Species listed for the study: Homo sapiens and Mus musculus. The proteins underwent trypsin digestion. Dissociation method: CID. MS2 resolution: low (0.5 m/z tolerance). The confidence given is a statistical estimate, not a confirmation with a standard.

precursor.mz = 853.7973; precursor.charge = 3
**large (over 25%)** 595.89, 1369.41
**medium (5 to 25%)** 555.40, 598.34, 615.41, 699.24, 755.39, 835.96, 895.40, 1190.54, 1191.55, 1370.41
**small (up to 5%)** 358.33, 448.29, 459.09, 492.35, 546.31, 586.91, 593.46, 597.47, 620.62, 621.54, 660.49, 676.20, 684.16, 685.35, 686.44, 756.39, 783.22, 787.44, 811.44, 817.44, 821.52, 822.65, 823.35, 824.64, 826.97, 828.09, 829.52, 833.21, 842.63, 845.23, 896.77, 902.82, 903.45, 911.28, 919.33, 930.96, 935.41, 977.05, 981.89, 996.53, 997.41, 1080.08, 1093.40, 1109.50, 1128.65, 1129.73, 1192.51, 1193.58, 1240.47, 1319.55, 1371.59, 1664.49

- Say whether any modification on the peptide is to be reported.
  Yes. Modification entry: a TMT 6/10/11-plex tag on the N-terminus.

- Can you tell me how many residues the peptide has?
  Residue count: 22.

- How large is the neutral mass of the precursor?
  Take the m/z, subtract 1.00728, multiply what remains by 3, and you get 2558.370 Da.

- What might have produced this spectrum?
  {"[TMT6plex]-QTPQAPSGLMEPPTPVTPVVQR": "99%"}

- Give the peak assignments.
  y(5) (598.34); y(6) (699.24); y(8) (895.40); y(10) (1093.40); y(11) (1190.54); y(11) 2+ (595.89); y(12) (1319.55); y(17) 2+ (903.45); b(4) (684.16); b(5) (755.39); b(9) (1109.50); b(10) (1240.47); b(11) (1369.41); b(11) 2+ (685.35); y(11)-H2O 2+ (586.91); b(5) 13C (756.39); y(11) 13C (1191.55); b(11) 13C (1370.41)

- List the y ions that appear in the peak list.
  y5, y6, y8, y10, y11, y12 and y17.

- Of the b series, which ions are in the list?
  b4, b5, b9, b10 and b11.

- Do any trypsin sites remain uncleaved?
  None present.